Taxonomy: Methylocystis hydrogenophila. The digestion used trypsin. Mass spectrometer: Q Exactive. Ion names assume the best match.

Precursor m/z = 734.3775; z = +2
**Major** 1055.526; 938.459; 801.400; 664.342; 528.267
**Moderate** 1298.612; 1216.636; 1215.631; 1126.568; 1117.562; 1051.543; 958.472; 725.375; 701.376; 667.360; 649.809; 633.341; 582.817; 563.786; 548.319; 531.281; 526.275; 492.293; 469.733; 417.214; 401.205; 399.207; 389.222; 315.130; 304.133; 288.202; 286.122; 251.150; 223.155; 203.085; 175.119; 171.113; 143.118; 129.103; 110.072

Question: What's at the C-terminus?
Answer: Arginine (R).

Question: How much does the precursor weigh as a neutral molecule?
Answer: 1466.740 Da, the result of (m/z minus 1.00728) times 2.

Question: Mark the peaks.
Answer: 110.072 = imm(H); 143.118 = internal-AV-CO; 171.113 = internal-AV; 175.119 = y1; 203.085 = b2; 223.155 = internal-LH-CO; 251.150 = internal-LH; 286.122 = b3-H2O; 304.133 = b3; 389.222 = a4; 399.207 = b4-H2O; 401.205 = y7^2+; 417.214 = b4; 469.733 = y8^2+; 492.293 = y4; 526.275 = y9^2+; 582.817 = y10^2+; 633.341 = y11^2+; 664.342 = y6; 667.360 = b6; 725.375 = p-H2O^2+; 801.400 = y7; 938.459 = y8; 1051.543 = y9

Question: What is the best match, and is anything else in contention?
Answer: MATILHHGDAVFR, 99%

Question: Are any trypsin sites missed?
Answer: No site was missed.

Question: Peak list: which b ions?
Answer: b2, b3, b4 and b6.